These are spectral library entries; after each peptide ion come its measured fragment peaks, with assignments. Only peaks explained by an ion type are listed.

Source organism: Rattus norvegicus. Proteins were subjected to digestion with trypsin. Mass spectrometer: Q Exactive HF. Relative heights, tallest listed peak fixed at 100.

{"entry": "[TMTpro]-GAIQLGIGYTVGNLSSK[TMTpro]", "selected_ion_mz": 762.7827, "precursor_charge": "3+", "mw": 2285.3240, "mz": [136.076,305.214,433.273,451.320,538.352,546.357,625.384,674.416,738.470,787.500,844.521,852.516,892.507,909.533,957.606,1008.603,1014.627], "intensity": [20,13,11,39,30,26,62,63,12,40,100,11,9,28,32,8,33], "label": ["immonium Y","cleaved tag","b2","y1","y2","b3","y3","b4","y4","b5","b6","y5","y6-NH3","y6","b7","y7","b8"]}
Conf.: 0.99

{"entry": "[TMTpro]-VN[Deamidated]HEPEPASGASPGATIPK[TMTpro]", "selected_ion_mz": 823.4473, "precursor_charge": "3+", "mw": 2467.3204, "mz": [226.118,227.102,305.214,327.166,404.283,451.320,471.220,519.310,548.373,656.369,661.457,757.416,762.504,767.401,785.411,882.464,890.562,983.512,987.616,993.495,1011.506,1108.559,1179.596,1248.619,1266.629,1305.640,1323.651,1366.692,1394.688,1453.725,1463.708,1481.719,1789.865], "intensity": [5,4,4,5,8,8,3,19,100,16,8,6,7,3,41,4,3,5,16,3,33,4,8,5,4,6,10,4,13,4,14,14,4], "label": ["int(PGA)","int(EP)","cleaved tag","int(PGAT)","b1","y1","int(PASGAS)","b2","y2","b3","y3","a4","y4","b4-H2O","b4","b5","y6","a6","y7","b6-H2O","b6","b7","b8","b9-H2O","b9","b10-H2O","b10","a11","b11","a12","b12-H2O","b12","b16-H2O"]}
Conf.: 0.99

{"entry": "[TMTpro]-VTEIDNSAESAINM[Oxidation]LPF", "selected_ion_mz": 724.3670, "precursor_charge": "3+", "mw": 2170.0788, "mz": [228.134,229.118,230.077,262.086,263.139,375.169,404.283,446.207,505.330,606.378,616.362,634.373,719.462,729.445,747.457,844.474,862.483,976.526,1045.547,1063.558,1116.581,1134.596,1246.616,1263.639,1333.653,1350.670,1403.695,1421.708,1731.870,1795.869], "intensity": [5,5,4,23,100,16,24,5,13,5,7,77,4,5,50,4,58,24,50,41,25,12,9,12,4,6,10,4,7,4], "label": ["int(IN)","int(ID)","int(DN)","int(NM[Oxidation])","y2","int(INM[Oxidation])","b1","int(AINM[Oxidation])","b2","a3","b3-H2O","b3","a4","b4-H2O","b4","b5-H2O","b5","b6","b7-H2O","b7","b8-H2O","b8","b9-NH3","b9","b10-NH3","b10","b11-H2O","b11","b14-CH4SO","b14"]}
Conf.: 0.99